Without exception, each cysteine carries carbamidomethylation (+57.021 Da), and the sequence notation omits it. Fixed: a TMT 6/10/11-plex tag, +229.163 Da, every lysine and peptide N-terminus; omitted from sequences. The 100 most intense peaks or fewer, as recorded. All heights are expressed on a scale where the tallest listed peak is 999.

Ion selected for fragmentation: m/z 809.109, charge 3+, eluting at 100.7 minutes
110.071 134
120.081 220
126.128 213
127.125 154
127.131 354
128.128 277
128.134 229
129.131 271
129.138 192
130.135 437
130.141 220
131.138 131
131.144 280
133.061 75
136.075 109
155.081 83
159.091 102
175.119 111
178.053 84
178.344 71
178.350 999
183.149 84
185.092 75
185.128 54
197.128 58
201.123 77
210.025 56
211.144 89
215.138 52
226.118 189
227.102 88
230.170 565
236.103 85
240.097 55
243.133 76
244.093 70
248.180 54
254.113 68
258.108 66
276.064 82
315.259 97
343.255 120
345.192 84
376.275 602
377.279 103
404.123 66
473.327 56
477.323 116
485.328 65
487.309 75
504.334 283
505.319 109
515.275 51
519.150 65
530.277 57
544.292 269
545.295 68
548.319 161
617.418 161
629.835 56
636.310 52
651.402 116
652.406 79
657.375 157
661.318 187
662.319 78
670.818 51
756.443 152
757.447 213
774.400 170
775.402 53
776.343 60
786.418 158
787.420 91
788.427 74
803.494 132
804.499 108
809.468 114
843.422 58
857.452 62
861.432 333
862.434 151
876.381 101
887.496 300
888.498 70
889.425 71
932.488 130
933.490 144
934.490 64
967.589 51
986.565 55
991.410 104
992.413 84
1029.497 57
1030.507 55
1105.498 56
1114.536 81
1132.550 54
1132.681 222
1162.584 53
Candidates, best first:
  DGQMLSPSSLYTIWLQK (0.99)
Modifications: only the fixed ones
Molecular formula: C105[13C]8H179N23[15N]2O31S
Theoretical neutral mass: 2424.3129 Da
Intensity explained: 45%
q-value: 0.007
Neutral mass: 2424.305 Da
Annotated peaks:
126.128	reporter
127.125	reporter
127.131	reporter
128.128	reporter
128.134	reporter
129.131	reporter
129.138	reporter
130.135	reporter
130.141	reporter
131.138	reporter
131.144	reporter
136.075	Y immonium
159.091	W immonium
230.170	whole tag
376.275	y1+
377.279	y1+ isotope
487.309	y2-NH3+
504.334	y2+
530.277	b3+
617.418	y3+
661.318	b4+
662.319	b4+ isotope
774.400	b5+
775.402	b5+ isotope
803.494	y4+
804.499	y4+ isotope
843.422	b6-H2O+
861.432	b6+
862.434	b6+ isotope
1114.536	b9-H2O+
1132.550	b9+

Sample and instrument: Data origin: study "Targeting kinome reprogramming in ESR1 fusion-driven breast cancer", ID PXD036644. Species listed for the study: Homo sapiens and Mus musculus. Sample details: material: patient-derived xenograft tumor; clinical group: ER-positive breast cancer; fraction: 05. The peptides result from digestion with trypsin. Acquisition details: instrument LTQ Orbitrap, fragmentation HCD.